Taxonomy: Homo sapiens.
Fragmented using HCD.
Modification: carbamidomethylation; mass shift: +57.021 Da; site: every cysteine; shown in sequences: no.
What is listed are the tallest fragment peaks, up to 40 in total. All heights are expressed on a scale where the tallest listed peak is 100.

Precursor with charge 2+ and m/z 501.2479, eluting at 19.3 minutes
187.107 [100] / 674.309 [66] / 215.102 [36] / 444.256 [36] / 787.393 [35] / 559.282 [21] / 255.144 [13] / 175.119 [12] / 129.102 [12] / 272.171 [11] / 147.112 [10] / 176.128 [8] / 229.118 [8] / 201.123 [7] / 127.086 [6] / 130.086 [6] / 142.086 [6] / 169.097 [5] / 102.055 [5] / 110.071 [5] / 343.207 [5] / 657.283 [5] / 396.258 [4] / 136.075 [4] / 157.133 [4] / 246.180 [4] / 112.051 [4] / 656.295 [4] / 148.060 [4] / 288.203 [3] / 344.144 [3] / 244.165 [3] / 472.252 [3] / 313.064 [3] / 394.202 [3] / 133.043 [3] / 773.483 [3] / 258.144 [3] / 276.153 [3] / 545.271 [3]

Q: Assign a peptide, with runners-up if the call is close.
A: DVLN[Deamidated]DTAPR 99%

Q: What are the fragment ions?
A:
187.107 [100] a2 / 674.309 [66] y6 / 215.102 [36] b2 / 444.256 [36] y4 / 787.393 [35] y7 / 559.282 [21] y5 / 255.144 [13] y2-NH3 / 175.119 [12] y1 / 129.102 [12] none / 272.171 [11] y2 / 147.112 [10] none / 176.128 [8] none / 229.118 [8] internal-LN[Deamidated] / 201.123 [7] internal-LN[Deamidated]-CO / 127.086 [6] none / 130.086 [6] none / 142.086 [6] none / 169.097 [5] internal-AP / 102.055 [5] none / 110.071 [5] none / 343.207 [5] y3 / 657.283 [5] y6-NH3 / 396.258 [4] none / 136.075 [4] none / 157.133 [4] none / 246.180 [4] none / 112.051 [4] none / 656.295 [4] y6-H2O / 148.060 [4] none / 288.203 [3] none / 344.144 [3] internal-LN[Deamidated]D / 244.165 [3] none / 472.252 [3] none / 313.064 [3] none / 394.202 [3] y7^2 / 133.043 [3] none / 773.483 [3] none / 258.144 [3] none / 276.153 [3] none / 545.271 [3] none